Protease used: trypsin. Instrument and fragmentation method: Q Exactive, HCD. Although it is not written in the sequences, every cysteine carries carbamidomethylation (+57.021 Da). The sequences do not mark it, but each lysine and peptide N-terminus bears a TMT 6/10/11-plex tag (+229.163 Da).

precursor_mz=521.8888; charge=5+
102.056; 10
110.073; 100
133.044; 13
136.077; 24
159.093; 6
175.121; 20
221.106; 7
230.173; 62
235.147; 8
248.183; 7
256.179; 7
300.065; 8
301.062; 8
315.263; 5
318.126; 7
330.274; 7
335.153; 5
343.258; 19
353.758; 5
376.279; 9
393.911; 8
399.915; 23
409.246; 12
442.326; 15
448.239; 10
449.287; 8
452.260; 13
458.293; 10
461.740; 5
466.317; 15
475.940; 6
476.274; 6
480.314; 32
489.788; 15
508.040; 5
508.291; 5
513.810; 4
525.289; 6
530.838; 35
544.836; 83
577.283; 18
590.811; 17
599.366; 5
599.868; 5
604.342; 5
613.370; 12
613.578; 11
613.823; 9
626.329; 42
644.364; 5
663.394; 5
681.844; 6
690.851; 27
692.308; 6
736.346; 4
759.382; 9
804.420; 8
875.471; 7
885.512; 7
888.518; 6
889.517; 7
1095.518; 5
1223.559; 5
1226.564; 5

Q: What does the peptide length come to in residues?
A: 15 residues.

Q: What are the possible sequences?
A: LVCKEHEAMKDELCR
Confidence: secure
Alternatives: none

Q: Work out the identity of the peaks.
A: E immonium at 102.06 | H immonium at 110.07 | C(cam) immonium at 133.04 | y1 at 175.12 | whole tag at 230.17 | a1 at 315.26 | y2-NH3 at 318.13 | y2 at 335.15 | b1 at 343.26 | b6+++ at 409.25 | b2 at 442.33 | y3 at 448.24 | b7+++ at 452.26 | b8+++ at 475.94 | b8+++ isotope at 476.27 | b4++ at 480.31 | y6++ at 525.29 | b5++ at 544.84 | y4 at 577.28 | y7++ at 590.81 | int MKD at 604.34 | b6++ at 613.37 | y8++ at 626.33 | y9-H2O++ at 681.84 | y9++ at 690.85 | y5 at 692.31 | y10++ at 759.38